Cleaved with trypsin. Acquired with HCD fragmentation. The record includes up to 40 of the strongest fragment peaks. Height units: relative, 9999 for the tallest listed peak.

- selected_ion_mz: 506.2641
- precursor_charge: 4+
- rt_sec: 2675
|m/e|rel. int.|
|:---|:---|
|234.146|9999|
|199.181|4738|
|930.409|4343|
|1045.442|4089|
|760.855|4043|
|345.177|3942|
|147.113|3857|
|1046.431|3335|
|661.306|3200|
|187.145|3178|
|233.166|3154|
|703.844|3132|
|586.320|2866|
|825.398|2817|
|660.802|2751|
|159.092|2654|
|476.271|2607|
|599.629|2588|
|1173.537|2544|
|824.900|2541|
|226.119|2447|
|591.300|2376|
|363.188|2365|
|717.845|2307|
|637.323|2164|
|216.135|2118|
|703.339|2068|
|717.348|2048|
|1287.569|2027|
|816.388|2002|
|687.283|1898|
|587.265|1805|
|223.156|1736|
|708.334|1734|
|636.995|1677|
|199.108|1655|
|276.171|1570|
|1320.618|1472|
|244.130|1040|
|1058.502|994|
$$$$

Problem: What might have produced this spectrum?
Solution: ILFKDKDRNWDDIESK
Match probability: 99%

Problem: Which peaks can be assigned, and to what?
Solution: 234.146 -> y2, 199.181 -> a2, 760.855 -> y12^2, 345.177 -> y3-H2O, 147.113 -> y1, 703.844 -> y11^2 iso1, 825.398 -> y13^2 iso1, 159.092 -> immonium W, 476.271 -> y4, 824.900 -> y13^2, 591.300 -> y5, 363.188 -> y3, 637.323 -> y15^3 iso1, 216.135 -> y2-H2O, 703.339 -> y11^2, 816.388 -> y13-NH3^2, 636.995 -> y15^3, 276.171 -> internal FK, 244.130 -> internal KD

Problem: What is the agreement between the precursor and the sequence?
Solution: Since the calculated m/z is 506.2627, the error works out to +2.7 ppm.